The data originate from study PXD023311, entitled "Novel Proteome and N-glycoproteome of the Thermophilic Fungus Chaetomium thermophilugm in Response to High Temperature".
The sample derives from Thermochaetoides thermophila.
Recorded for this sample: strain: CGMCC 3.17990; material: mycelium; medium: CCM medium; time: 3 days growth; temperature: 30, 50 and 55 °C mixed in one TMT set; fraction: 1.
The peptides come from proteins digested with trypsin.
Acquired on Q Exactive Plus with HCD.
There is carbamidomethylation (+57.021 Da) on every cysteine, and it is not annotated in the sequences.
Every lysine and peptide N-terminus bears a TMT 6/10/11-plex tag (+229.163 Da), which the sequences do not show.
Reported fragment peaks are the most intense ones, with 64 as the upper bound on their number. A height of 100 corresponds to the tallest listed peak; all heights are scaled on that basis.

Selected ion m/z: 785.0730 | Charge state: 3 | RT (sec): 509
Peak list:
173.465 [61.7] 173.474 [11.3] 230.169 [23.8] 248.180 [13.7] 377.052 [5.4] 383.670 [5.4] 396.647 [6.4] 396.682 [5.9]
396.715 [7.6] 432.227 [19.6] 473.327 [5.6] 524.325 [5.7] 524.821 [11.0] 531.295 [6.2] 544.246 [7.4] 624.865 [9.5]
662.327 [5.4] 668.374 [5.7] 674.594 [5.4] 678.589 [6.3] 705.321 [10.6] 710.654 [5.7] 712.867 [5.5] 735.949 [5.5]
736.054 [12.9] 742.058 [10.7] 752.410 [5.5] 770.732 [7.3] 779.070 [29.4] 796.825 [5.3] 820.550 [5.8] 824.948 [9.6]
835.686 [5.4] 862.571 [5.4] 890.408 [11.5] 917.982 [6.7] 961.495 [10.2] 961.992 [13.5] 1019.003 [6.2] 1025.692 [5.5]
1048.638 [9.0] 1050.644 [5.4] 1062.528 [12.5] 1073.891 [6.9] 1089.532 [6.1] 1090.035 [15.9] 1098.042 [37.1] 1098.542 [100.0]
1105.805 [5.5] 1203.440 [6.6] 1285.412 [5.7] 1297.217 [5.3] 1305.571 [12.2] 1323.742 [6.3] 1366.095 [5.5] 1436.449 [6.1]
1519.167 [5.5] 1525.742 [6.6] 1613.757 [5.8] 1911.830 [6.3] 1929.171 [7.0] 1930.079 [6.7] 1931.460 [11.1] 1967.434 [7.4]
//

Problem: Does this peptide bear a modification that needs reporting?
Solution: Modifications to report: none.

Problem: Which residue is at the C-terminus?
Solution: Glutamate, symbol E.

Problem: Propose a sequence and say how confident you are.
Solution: SDSGEANQSAEGEKKE (almost certain, 99%)

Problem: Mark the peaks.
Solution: y3 +KKE at 862.571, y5 +GE at 1048.638, y5^2+ at 524.821, y7^2+ +AE at 624.865, y8^2+ +S at 668.374, y11^2+ +ANQ at 824.948, y13^2+ +GE at 917.982, y14^2+ +S at 961.495, y15^2+ +D at 1019.003, b2 +SD at 432.227, b5 +SGE at 705.321, b7 +AN at 890.408, b11 at 1305.571, precursor-H2O^3+ at 779.070, whole tag at 230.169, y14^2+ isotope at 961.992

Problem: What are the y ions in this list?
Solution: y3, y5, y7, y8, y11, y13, y14 and y15.

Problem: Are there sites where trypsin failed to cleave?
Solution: Missed cleavage count: 2; located after K14 and K15.